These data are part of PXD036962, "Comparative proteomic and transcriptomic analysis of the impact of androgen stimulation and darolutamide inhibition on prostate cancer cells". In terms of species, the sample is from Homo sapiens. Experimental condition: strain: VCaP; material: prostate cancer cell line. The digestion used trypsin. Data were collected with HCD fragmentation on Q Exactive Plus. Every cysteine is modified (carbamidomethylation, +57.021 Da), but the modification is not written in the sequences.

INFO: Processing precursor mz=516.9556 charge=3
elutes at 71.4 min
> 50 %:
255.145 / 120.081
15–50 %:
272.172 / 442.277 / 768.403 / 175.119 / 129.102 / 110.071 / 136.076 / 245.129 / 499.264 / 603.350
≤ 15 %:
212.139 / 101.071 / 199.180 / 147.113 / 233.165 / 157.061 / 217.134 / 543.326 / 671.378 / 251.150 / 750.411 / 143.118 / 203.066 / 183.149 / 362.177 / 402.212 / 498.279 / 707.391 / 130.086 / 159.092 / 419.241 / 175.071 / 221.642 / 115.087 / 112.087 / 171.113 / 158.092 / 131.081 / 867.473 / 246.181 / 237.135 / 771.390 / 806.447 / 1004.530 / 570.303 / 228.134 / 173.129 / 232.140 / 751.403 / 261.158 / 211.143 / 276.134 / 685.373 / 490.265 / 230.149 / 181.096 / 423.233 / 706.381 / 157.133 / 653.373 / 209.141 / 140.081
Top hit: KFVDIFQQTPLGR
Estimated probability: 99%
Elemental formula: C72H113N19O19
Precursor error: -0.7 ppm
Explained intensity: 30%
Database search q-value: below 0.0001
Source protein: E3 ubiquitin-protein ligase RNF213 (RNF213, Q63HN8)
Taxon: Homo sapiens
Neutral mass: 1547.845 Da
Residues the ladder does not order: K1-D4, P10-L11
Annotated peaks:
Imm-Q: 101.071
Imm-R-NH3: 112.087
Imm-F: 120.081
y(1)-NH3: 158.092
y(1): 175.119
y(4)^2: 221.642
y(2): 232.140
y(4): 442.277
b(4): 490.265
y(5): 543.326
b(5): 603.350
y(6)-H2O: 653.373
y(6): 671.378
b(6): 750.411
Probably mixed in: SDVQIHVPTFTFR/3 at m/z 516.27, with b(2) 203.066, y(3) 423.233, y(4) 570.303, y(6) 768.403, y(7) 867.473, y(8) 1004.530